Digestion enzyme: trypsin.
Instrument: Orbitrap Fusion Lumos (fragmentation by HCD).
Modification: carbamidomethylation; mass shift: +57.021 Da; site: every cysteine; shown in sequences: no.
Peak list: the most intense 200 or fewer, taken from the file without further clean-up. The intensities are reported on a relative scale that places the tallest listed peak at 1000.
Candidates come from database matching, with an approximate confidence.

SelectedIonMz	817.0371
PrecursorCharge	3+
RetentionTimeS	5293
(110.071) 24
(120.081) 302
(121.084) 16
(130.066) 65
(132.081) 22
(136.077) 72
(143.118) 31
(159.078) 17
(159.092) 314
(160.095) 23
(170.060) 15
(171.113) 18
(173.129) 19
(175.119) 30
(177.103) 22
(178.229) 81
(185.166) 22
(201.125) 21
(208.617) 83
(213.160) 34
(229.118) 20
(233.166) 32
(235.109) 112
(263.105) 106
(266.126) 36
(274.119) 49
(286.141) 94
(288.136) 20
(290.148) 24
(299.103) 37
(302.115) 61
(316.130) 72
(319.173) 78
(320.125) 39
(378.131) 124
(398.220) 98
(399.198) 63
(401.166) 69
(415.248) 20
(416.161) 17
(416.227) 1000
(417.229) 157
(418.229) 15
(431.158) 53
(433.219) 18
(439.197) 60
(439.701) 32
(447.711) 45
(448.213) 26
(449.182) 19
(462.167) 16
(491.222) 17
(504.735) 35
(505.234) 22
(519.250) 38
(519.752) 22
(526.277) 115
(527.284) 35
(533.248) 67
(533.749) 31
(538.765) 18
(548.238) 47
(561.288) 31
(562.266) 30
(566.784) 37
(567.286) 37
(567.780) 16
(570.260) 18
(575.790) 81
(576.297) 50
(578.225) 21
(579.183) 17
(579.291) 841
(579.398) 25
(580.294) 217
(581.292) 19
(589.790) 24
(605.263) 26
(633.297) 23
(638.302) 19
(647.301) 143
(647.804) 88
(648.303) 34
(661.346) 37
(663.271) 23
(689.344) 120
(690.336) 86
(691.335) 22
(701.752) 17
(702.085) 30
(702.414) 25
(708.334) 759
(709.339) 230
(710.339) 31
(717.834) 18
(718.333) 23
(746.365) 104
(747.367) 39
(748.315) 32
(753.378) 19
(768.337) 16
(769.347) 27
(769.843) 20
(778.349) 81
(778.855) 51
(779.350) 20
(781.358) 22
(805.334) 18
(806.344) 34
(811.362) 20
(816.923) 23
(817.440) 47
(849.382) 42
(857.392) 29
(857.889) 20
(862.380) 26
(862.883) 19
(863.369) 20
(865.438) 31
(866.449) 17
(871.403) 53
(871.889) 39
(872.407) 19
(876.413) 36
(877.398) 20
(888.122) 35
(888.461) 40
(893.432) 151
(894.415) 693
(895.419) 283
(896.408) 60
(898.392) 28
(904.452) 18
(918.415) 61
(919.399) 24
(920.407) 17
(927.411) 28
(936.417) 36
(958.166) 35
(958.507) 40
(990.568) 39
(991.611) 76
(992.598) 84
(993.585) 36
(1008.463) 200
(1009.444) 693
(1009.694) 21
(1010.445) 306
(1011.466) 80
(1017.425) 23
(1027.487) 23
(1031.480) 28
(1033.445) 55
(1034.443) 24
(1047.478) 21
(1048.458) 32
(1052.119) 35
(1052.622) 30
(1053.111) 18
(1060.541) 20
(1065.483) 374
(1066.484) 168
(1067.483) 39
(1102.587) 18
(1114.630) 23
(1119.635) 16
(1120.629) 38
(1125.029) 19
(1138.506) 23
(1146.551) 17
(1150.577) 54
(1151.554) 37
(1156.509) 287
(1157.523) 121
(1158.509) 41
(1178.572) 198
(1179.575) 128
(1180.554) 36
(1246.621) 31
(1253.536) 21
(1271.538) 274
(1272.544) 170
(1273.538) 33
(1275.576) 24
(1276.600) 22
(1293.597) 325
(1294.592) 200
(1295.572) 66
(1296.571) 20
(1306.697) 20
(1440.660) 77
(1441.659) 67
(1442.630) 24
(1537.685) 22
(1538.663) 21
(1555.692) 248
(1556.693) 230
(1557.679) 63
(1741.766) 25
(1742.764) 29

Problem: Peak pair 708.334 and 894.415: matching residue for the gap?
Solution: The two peaks differ by 186.081; this matches tryptophan (W), residue mass 186.079.

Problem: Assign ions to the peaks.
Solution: [(110.071, "imm. H"), (120.081, "imm. F"), (121.084, "imm. F M+1"), (136.077, "imm. Y"), (143.118, "int. GL-CO"), (159.092, "imm. W"), (160.095, "imm. W M+1"), (171.113, "int. GL"), (175.119, "y1"), (201.125, "int. LD-CO"), (208.617, "y4^2"), (229.118, "int. LD"), (233.166, "a2"), (235.109, "int. FD-CO"), (263.105, "int. FD"), (266.126, "int. HQ"), (274.119, "int. DW-CO"), (286.141, "int. DGL"), (288.136, "int. WE-CO"), (290.148, "y5^2"), (302.115, "int. DW"), (316.130, "int. WE"), (319.173, "y3"), (320.125, "int. GFD"), (378.131, "int. DFD"), (398.220, "b3"), (399.198, "y4-NH3"), (401.166, "int. DGLD"), (416.227, "y4"), (417.229, "y4 M+1"), (418.229, "y4 M+2"), (431.158, "int. DWE"), (439.197, "y7-NH3^2"), (439.701, "y7-NH3^2 M+1"), (447.711, "y7^2"), (448.213, "y7^2 M+1"), (449.182, "int. FDW"), (504.735, "b8^2"), (505.234, "b8^2 M+1"), (526.277, "b4"), (527.284, "b4 M+1"), (533.248, "b9^2"), (533.749, "b9^2 M+1"), (562.266, "y5-NH3"), (578.225, "int. FDWE"), (579.291, "y5"), (580.294, "y5 M+1"), (581.292, "y5 M+2"), (589.790, "b10^2"), (638.302, "b11-H2O^2"), (647.301, "b11^2"), (647.804, "b11^2 M+1"), (648.303, "b11^2 M+2"), (661.346, "a5"), (689.344, "b5"), (708.334, "y6"), (709.339, "y6 M+1"), (710.339, "y6 M+2"), (746.365, "b6"), (747.367, "b6 M+1"), (769.347, "b13-H2O^2"), (769.843, "b13-H2O^2 M+1"), (778.349, "b13^2"), (778.855, "b13^2 M+1"), (779.350, "b13^2 M+2"), (811.362, "prec-NH3^3"), (862.380, "b14-H2O^2"), (862.883, "b14-H2O^2 M+1"), (865.438, "a7"), (866.449, "a7 M+1"), (876.413, "b7-NH3"), (893.432, "b7"), (894.415, "y7"), (895.419, "y7 M+1"), (1008.463, "b8"), (1009.444, "y8"), (1010.445, "y8 M+1"), (1047.478, "b9-H2O"), (1048.458, "b9-NH3"), (1065.483, "b9"), (1066.484, "b9 M+1"), (1067.483, "b9 M+2"), (1138.506, "y9-H2O"), (1150.577, "a10"), (1156.509, "y9"), (1178.572, "b10"), (1179.575, "b10 M+1"), (1253.536, "y10-H2O"), (1271.538, "y10"), (1272.544, "y10 M+1"), (1273.538, "y10 M+2"), (1275.576, "b11-H2O"), (1293.597, "b11"), (1294.592, "b11 M+1"), (1440.660, "b12"), (1441.659, "b12 M+1"), (1537.685, "b13-H2O"), (1538.663, "b13-NH3"), (1555.692, "b13"), (1556.693, "b13 M+1"), (1741.766, "b14"), (1742.764, "y15-H2O")]

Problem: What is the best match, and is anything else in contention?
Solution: FLHQYGFDGLDFDWEYPGSR
Assignment confidence: 99%
Alternatives: none in contention

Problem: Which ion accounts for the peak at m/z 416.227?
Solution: At m/z 416.227: y4, corresponding to the last 4 residues (PGSR), charge 1+.

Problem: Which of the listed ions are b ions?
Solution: b3, b4, b5, b6, b7, b8, b9, b10, b11, b12, b13 and b14.

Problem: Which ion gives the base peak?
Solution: The peak at m/z 416.227 is assigned to y4, which represents the last 4 residues (PGSR), charge 1+.